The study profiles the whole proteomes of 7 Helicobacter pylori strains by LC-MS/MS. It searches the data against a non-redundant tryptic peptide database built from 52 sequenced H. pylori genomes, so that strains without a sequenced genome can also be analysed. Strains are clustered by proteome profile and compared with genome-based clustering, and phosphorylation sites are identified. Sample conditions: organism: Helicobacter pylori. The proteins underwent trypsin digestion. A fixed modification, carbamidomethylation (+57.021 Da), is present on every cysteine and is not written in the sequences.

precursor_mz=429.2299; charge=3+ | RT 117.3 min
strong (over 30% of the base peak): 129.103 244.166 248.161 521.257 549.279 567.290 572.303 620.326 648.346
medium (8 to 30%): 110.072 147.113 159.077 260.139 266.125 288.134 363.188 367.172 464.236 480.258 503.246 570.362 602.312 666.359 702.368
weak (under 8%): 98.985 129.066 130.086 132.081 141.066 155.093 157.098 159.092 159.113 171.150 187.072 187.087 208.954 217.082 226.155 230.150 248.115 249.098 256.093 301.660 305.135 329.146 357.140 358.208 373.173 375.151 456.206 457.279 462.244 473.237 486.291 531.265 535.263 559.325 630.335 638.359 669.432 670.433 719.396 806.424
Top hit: HQTLSVVGTDTK
Reliability: 0.99
Modified residues: none; Molecular formula: C54H92N16O20; Calculated mass: 1284.6674 Da; Cleavages seen: 10 of 11; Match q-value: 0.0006; Source protein: Beta sliding clamp (dnaN, O25242); Position in protein: 165-176; Protein's organism: Helicobacter pylori; Neutral mass: 1284.668 Da; Residues whose order the peaks leave open: H1-Q2
Fragment ions:
  110.072 imm. H
  129.103 y1-H2O
  130.086 y1-NH3
  141.066 internal GT-H2O
  147.113 y1
  157.098 internal VG
  159.077 internal GT
  217.082 internal TD
  230.150 y2-H2O
  248.115 b2-H2O
  248.161 y2
  249.098 b2-NH3
  266.125 b2
  301.660 y6-H2O^2
  363.188 y3
  367.172 b3
  373.173 internal VGTD
  375.151 internal GTDT
  464.236 y4
  480.258 b4
  503.246 y5-H2O
  521.257 y5
  549.279 b5-H2O
  567.290 b5
  602.312 y6-H2O
  620.326 y6
  638.359 a6
  648.346 b6-H2O
  666.359 b6
  702.368 y7-NH3
  719.396 y7
  806.424 y8
Likely co-fragmented peptide: DAVLVNPK, charge 2, m/z 428.25; its peaks: b2 187.072, y2 244.166, y3 358.208, y4 457.279, y5 570.362, y6 669.432